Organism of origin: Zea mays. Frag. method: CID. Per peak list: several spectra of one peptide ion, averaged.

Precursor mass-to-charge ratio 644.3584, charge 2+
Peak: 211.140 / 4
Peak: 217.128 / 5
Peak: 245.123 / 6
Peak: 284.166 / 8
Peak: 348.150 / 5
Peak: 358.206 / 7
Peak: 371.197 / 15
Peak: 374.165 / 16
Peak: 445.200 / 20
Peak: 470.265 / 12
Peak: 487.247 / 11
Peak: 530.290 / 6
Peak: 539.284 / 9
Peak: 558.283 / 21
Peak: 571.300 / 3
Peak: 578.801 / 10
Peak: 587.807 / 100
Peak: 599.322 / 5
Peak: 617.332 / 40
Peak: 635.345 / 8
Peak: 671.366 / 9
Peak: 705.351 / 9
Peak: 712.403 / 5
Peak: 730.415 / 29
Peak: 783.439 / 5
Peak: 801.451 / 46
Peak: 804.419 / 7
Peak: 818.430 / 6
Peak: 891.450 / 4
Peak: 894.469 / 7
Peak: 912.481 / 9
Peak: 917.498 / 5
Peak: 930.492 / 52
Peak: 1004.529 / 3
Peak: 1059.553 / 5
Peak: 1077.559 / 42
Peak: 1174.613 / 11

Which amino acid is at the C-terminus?
Lysine (K).

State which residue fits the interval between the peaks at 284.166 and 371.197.
The two peaks differ by 87.031; this matches serine (S), residue mass 87.032.

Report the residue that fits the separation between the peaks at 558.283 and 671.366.
The step is 113.083; leucine or isoleucine (L/I) has residue mass 113.084 and matches it.

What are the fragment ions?
211.140 -> b2; 217.128 -> int. PF-CO; 245.123 -> int. PF; 284.166 -> y2; 348.150 -> int. FEA; 358.206 -> b3; 371.197 -> y3; 374.165 -> int. PFE; 445.200 -> int. PFEA; 470.265 -> y4; 487.247 -> b4; 530.290 -> a5; 539.284 -> y9 2+; 558.283 -> b5; 571.300 -> b10 2+; 578.801 -> y10-H2O 2+; 587.807 -> y10 2+; 599.322 -> y5-H2O; 617.332 -> y5; 635.345 -> precursor-H2O 2+; 671.366 -> b6; 705.351 -> int. PFEAIF; 712.403 -> y6-H2O; 730.415 -> y6; 783.439 -> y7-H2O; 801.451 -> y7; 818.430 -> b7; 912.481 -> y8-H2O; 917.498 -> b8; 930.492 -> y8; 1004.529 -> b9; 1059.553 -> y9-H2O; 1077.559 -> y9; 1174.613 -> y10

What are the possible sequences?
LPFEAIFVSHK
Confidence: confident